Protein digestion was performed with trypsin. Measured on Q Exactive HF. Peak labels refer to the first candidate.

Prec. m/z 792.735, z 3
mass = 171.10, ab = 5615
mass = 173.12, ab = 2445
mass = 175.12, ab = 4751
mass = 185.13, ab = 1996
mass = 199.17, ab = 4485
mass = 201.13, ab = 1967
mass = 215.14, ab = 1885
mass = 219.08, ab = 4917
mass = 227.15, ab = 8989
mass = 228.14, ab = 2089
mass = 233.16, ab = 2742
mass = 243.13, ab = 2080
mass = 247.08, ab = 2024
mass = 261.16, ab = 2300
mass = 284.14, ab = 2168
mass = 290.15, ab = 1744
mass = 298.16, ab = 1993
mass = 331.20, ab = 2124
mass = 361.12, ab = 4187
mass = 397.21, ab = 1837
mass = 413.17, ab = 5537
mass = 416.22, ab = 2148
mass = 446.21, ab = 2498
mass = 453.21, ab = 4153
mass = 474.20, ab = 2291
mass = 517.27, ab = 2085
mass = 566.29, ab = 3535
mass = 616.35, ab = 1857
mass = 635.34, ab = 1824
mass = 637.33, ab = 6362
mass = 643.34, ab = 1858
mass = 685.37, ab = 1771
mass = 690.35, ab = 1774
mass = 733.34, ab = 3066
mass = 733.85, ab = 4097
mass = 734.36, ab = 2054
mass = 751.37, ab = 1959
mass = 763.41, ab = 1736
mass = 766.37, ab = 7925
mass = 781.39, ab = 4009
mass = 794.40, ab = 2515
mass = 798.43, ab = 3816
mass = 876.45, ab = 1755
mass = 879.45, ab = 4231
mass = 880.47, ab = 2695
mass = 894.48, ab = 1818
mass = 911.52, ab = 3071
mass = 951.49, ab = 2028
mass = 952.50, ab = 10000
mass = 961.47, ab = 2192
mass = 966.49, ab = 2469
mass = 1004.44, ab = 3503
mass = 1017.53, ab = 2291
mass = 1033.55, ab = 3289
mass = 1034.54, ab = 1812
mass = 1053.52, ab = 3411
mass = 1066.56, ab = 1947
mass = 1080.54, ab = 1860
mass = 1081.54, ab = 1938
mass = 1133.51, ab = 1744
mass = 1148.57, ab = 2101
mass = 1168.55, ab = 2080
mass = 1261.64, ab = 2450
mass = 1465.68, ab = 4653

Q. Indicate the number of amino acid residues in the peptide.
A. Residue count: 22.

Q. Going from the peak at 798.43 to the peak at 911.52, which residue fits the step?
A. Observed 113.09, residue mass 113.08, matched to leucine or isoleucine (L/I).

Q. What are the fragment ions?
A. 175.12 y1 +R, 290.15 y2 +D, 453.21 y3 +Y, 566.29 y4 +L, 637.33 y5 +A, 766.37 y6 +E, 879.45 y7 +L, 966.49 y8 +S, 1053.52 y9 +S, 1168.55 y10 +D, 1465.68 y13 +PEA, 733.34 y13^2, 798.43 b8, 911.52 b9 +L, 781.39 y14-NH3^2, 894.48 b9-NH3, 733.85 y13^2+i

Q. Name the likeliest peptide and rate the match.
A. LLVAASNELPEADSSLEALYDR (confidence 99%)

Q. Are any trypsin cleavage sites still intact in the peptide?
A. Zero missed sites.

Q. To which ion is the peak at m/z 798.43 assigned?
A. The ion at m/z 798.43 is b8, corresponding to the first 8 residues (LLVAASNE), charge 1+.